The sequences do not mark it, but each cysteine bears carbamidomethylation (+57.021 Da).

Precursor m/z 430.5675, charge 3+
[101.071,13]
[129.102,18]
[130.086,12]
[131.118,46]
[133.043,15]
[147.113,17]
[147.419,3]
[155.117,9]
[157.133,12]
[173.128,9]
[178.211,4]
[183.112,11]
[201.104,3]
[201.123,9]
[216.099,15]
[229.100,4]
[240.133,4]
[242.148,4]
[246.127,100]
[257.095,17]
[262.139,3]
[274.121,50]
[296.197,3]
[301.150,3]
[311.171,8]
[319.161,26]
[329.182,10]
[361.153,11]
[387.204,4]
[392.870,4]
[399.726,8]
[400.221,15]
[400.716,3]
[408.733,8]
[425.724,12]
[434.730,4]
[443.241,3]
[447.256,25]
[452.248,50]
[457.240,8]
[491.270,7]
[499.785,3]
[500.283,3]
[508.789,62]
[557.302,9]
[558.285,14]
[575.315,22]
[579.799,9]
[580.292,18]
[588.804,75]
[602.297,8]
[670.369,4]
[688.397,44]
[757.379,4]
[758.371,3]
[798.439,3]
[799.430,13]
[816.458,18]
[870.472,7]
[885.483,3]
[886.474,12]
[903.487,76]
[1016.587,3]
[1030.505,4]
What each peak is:
| m/z | ion |
|---|---|
| 147.113 | y1+ +K |
| 262.139 | y2+ +D |
| 319.161 | y3+ +G |
| 447.256 | y4+ +K |
| 575.315 | y5+ +Q |
| 688.397 | y6+ +L |
| 816.458 | y7+ +Q |
| 408.733 | y7++ |
| 903.487 | y8+ +S |
| 452.248 | y8++ |
| 508.789 | y9++ +L |
| 588.804 | y10++ +C |
| 392.870 | y10+++ |
| 274.121 | b2+ +LC |
| 387.204 | b3+ +L |
| 602.297 | b5+ +SQ |
| 129.102 | y1-H2O+ |
| 130.086 | y1-NH3+ |
| 301.150 | y3-H2O+ |
| 557.302 | y5-H2O+ |
| 558.285 | y5-NH3+ |
| 798.439 | y7-H2O+ |
| 799.430 | y7-NH3+ |
| 399.726 | y7-H2O++ |
| 400.221 | y7-NH3++ |
| 885.483 | y8-H2O+ |
| 443.241 | y8-H2O++ |
| 499.785 | y9-H2O++ |
| 500.283 | y9-NH3++ |
| 579.799 | y10-H2O++ |
| 580.292 | y10-NH3++ |
| 246.127 | a2+ |
| 173.128 | int LS-CO |
| 183.112 | int LS-H2O |
| 201.123 | int LS |
| 216.099 | int SQ |
| 242.148 | int QL |
| 311.171 | int LSQ-H2O |
| 329.182 | int LSQ |
| 361.153 | int CLS |
| 457.240 | int SQLQ |
| 101.071 | Q immonium |
| 133.043 | C(cam) immonium |
| 400.716 | y7-NH3++ isotope |
Sequences that fit:
  LCLSQLQKGDK (0.99)
Mods: only the fixed ones | Formula: C54H96N16O18S | Calculated mass: 1288.6809 Da | Precursor error: -0.2 ppm | Intensity explained: 84% | Bonds covered: 10 of 10 | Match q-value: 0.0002 | Measured neutral mass: 1288.681 Da

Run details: Tandem mass spectra were obtained on Orbitrap Fusion ETD by means of HCD fragmentation. The peptides are synthetic standards.